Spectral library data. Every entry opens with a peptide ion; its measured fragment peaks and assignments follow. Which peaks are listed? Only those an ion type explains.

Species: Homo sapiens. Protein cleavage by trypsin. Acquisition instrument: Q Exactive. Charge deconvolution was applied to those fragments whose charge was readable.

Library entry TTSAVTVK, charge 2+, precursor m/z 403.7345
147.112 <185> <y1>
159.075 <80> <int. SA>
173.128 <37> <int. VT-CO>
175.107 <380> <a2>
185.091 <88> <b2-H2O>
201.122 <66> <int. VT>
203.102 <192> <b2>
246.180 <122> <y2>
258.144 <41> <int. SAV>
272.160 <24> <int. AVT>
347.228 <178> <y3>
359.192 <98> <int. TSAV>
446.298 <110> <y4>
517.335 <145> <y5>
586.354 <25> <y6-H2O>
604.364 <999> <y6>
705.415 <180> <y7>
Assignment confidence: 99%

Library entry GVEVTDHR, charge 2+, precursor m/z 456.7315
157.096 <385> <b2>
175.118 <324> <y1>
183.112 <72> <int. VT-H2O>
201.122 <90> <int. VT>
286.138 <86> <b3>
312.177 <999> <y2>
378.683 <76> <y6^2+>
427.204 <86> <y3>
528.250 <560> <y4>
627.319 <411> <y5>
756.357 <800> <y6>
Assignment confidence: 99%